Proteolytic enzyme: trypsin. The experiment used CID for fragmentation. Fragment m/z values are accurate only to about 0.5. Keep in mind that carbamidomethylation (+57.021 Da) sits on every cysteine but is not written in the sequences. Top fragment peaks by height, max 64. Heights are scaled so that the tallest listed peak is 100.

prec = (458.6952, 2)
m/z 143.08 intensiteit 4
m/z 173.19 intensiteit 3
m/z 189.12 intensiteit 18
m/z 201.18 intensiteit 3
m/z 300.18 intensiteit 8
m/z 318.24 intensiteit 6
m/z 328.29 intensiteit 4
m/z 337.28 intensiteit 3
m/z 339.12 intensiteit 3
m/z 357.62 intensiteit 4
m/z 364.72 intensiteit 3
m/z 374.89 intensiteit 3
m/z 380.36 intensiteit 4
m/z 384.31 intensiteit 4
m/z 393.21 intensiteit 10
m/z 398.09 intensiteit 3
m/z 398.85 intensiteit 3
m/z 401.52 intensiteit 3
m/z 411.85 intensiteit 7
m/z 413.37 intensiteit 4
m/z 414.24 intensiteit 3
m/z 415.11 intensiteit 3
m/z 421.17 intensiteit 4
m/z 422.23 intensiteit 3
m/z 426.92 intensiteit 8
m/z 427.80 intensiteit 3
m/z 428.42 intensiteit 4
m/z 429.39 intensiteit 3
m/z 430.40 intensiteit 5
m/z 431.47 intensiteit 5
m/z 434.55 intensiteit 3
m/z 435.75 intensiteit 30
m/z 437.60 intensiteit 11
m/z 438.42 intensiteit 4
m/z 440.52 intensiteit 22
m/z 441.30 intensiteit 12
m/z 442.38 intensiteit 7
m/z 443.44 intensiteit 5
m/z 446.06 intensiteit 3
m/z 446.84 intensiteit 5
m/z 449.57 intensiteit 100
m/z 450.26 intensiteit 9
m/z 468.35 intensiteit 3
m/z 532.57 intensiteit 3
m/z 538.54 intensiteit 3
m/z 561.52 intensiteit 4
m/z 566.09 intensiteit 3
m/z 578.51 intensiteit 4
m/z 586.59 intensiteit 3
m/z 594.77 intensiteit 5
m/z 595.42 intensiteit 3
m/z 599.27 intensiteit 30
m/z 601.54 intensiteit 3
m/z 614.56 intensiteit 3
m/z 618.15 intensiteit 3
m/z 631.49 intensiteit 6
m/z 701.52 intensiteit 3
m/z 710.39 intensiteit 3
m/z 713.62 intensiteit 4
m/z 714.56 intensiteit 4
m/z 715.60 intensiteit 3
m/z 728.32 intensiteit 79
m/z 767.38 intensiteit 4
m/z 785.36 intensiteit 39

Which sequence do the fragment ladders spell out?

The precursor ion (m/z 458.6952, charge 2+) has a neutral mass of 915.376 Da.

b series, read from the N-terminus, beginning at a proton (1.007):
b? 339.12: +338.11 = a gap of unknown composition
b? 468.35: +129.23 = E
b? 599.27: +130.92 = M
b? 728.32: +129.05 = E
b? 785.36: +57.04 = G
Last b -> MH+ - H2O (whole peptide): 113.01 = L/I

So far the sequence reads <gap 338.11>EMEGL, with masses in place of the unread parts. L is written for L/I.

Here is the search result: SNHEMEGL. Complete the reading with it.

Gap 338.11 -> SNH (338.134)
Calculated mass 915.376 Da; observed 915.376 Da.

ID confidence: 99%
Ions assigned: prec-H2O^2 at 449.57 | b6 at 728.32 | b7 at 785.36 | b5 at 599.27 | y2 at 189.12 | b7^2 at 393.21 | y3 at 318.24 | b7-H2O at 767.38 | b6-H2O at 710.39 | b3 at 339.12 | b4 at 468.35